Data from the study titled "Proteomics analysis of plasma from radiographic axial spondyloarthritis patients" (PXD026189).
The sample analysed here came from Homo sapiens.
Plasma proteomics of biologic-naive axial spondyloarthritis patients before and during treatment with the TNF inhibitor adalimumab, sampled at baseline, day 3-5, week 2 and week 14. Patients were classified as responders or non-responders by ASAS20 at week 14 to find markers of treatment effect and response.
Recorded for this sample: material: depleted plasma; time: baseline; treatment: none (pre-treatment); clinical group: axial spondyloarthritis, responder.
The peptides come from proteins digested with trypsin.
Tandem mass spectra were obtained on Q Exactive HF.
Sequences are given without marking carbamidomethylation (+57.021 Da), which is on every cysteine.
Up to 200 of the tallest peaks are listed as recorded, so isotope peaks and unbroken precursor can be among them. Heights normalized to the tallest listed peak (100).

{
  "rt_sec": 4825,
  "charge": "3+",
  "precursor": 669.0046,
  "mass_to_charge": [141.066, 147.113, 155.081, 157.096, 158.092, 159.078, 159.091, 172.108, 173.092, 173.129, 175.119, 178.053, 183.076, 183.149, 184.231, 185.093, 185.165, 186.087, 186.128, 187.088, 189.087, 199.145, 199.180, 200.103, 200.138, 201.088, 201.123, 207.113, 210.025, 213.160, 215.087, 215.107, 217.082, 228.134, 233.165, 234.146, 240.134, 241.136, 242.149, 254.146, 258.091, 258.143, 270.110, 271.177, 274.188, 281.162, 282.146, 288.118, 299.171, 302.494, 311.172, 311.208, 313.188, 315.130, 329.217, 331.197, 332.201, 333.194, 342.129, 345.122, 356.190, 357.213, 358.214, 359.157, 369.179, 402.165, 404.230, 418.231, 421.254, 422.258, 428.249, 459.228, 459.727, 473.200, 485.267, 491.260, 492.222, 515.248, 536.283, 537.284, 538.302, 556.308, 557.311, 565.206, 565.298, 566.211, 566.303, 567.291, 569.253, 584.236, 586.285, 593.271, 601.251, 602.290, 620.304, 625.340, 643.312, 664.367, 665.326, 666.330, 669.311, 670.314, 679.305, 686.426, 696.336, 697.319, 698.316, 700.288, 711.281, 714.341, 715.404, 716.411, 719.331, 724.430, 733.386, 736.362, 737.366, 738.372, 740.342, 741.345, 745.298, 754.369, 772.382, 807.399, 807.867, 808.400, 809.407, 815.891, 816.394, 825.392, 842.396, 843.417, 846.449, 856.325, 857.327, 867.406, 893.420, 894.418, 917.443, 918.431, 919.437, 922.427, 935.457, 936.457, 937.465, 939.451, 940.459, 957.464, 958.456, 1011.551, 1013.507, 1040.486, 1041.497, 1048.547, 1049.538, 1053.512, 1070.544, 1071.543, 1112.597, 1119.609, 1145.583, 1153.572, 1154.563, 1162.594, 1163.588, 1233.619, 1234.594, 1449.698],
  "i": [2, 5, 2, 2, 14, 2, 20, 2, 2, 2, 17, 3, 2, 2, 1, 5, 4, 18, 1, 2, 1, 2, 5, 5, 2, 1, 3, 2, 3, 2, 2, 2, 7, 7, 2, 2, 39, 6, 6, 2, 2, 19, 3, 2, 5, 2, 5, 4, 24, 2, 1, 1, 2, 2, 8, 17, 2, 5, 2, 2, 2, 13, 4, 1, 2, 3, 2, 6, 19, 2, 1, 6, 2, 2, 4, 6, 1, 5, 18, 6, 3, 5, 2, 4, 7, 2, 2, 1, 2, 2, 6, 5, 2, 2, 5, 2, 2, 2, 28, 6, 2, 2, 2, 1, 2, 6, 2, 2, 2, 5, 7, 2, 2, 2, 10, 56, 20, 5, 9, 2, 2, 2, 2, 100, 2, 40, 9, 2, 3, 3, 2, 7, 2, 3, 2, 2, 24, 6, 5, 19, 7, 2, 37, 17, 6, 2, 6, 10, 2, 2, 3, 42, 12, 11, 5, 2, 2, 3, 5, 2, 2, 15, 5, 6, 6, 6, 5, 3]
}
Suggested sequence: GSLVQASEANLQAAQ(deam)DFVR
Assignment confidence: firm, 99%
Modified residues: deamidation on Q15 | Calculated monoisotopic mass: 2003.9912 Da | Error: +0.4 ppm | Explained intensity: 65% | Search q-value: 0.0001 | Species: Homo sapiens
Assigned peaks:
- 175.119: y1 +R
- 274.188: y2 +V
- 421.254: y3 +F
- 536.283: y4 +D
- 665.326: y5 +Q(deam)
- 736.362: y6 +A
- 807.399: y7 +A
- 935.457: y8 +Q
- 1048.547: y9 +L
- 1162.594: y10 +N
- 1233.619: y11 +A
- 1449.698: y13 +SE
- 258.143: b3 +GSL
- 357.213: b4 +V
- 485.267: b5 +Q
- 556.308: b6 +A
- 772.382: b8 +SE
- 843.417: b9 +A
- 957.464: b10 +N
- 1070.544: b11 +L
- 158.092: y1-17
- 404.230: y3-17
- 719.331: y6-17
- 917.443: y8-18
- 918.431: y8-17
- 459.228: y8-18^2+
- 815.891: y15-18^2+
- 816.394: y15-17^2+
- 240.134: b3-18
- 538.302: b6-18
- 754.369: b8-18
- 939.451: b10-18
- 1053.512: b11-17
- 329.217: a4
- 141.066: internal AS-18
- 159.078: internal AS
- 172.108: internal QA-28
- 173.092: internal EA-28
- 173.129: internal SL-28
- 183.076: internal EA-18
- 185.165: internal LV-28
- 186.087: internal AN
- 189.087: internal SE-28
- 200.103: internal QA
- 200.138: internal VQ-28
- 201.088: internal EA
- 201.123: internal SL
- 213.160: internal LV
- 217.082: internal SE
- 228.134: internal VQ
- 242.149: internal LQ
- 270.110: internal ASE-18
- 288.118: internal ASE
- 299.171: internal VQA
- 313.188: internal LQA
- 315.130: internal EAN
- 356.190: internal NLQ
- 359.157: internal ASEA
- 402.165: internal SEAN
- 428.249: internal SLVQ
- 187.088: internal AN 13C
- 241.136: b3-18 13C
- 358.214: b4 13C
- 422.258: y3 13C
- 459.727: y8-18^2+ 13C
- 537.284: y4 13C
- 557.311: b6 13C
- 666.330: y5 13C
- 737.366: y6 13C
- 738.372: y6 13C2
- 808.400: y7 13C
- 809.407: y7 13C2
- 919.437: y8-17 13C
- 936.457: y8 13C
- 937.465: y8 13C2
- 1163.588: y10 13C